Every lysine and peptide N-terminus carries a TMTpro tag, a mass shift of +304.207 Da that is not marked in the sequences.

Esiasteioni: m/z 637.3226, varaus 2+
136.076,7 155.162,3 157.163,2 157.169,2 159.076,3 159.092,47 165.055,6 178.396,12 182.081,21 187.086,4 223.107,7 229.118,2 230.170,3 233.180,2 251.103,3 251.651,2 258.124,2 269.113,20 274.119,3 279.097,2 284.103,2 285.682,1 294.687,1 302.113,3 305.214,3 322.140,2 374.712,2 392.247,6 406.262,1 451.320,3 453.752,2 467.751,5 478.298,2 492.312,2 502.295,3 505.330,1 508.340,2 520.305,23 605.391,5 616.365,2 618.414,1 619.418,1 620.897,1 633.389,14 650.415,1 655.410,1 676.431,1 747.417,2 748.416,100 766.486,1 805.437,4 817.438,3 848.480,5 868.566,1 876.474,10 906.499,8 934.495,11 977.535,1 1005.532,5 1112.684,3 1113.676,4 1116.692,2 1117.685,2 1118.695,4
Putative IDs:
  SQLDWASY (prob. 99%)
Modified residues: only the fixed ones
Elemental formula: C52[13C]7H85N11[15N]2O18
Calculated monoisotopic mass: 1272.6311 Da
Precursor error: -0.4 ppm
Share of listed intensity explained: 72%
Cleavages seen: 7 of 7
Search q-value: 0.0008
Source protein: SWR1-complex protein 5 (SWC5, P38326)
Taxon: Saccharomyces cerevisiae
Measured neutral mass: 1272.631 Da
Peptide ends: one end was not made by the enzyme
Residues whose order the peaks leave open: none
Fragment matches:
136.076,7(immonium Y) 155.162,3(unassigned) 157.163,2(unassigned) 157.169,2(unassigned) 159.076,3(AS internal) 159.092,47(immonium W) 165.055,6(unassigned) 178.396,12(unassigned) 182.081,21(y1) 187.086,4(unassigned) 223.107,7(unassigned) 229.118,2(LD internal) 230.170,3(unassigned) 233.180,2(unassigned) 251.103,3(y2-H2O) 251.651,2(unassigned) 258.124,2(WA internal) 269.113,20(y2) 274.119,3(DW-CO internal) 279.097,2(unassigned) 284.103,2(unassigned) 285.682,1(unassigned) 294.687,1(unassigned) 302.113,3(DW internal) 305.214,3(cleaved tag) 322.140,2(y3-H2O) 374.712,2(unassigned) 392.247,6(b1) 406.262,1(unassigned) 451.320,3(unassigned) 453.752,2(unassigned) 467.751,5(unassigned) 478.298,2(unassigned) 492.312,2(a2) 502.295,3(b2-H2O) 505.330,1(unassigned) 508.340,2(unassigned) 520.305,23(b2) 605.391,5(a3) 616.365,2(b3-NH3) 618.414,1(unassigned) 619.418,1(unassigned) 620.897,1(unassigned) 633.389,14(b3) 650.415,1(unassigned) 655.410,1(unassigned) 676.431,1(unassigned) 747.417,2(unassigned) 748.416,100(b4) 766.486,1(unassigned) 805.437,4(unassigned) 817.438,3(unassigned) 848.480,5(unassigned) 868.566,1(unassigned) 876.474,10(unassigned) 906.499,8(a5) 934.495,11(b5) 977.535,1(a6) 1005.532,5(b6) 1112.684,3(unassigned) 1113.676,4(unassigned) 1116.692,2(unassigned) 1117.685,2(unassigned) 1118.695,4(unassigned)

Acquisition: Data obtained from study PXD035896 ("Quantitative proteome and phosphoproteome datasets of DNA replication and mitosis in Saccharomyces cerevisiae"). The sample comes from Saccharomyces cerevisiae. Recorded for this sample: strain: W303; material: cells; genotype: wild type; medium: YEPD (yeast extract, peptone, glucose); method: TMT isobaric labelling. Proteolysis was carried out with trypsin. Fragmentation mode: HCD.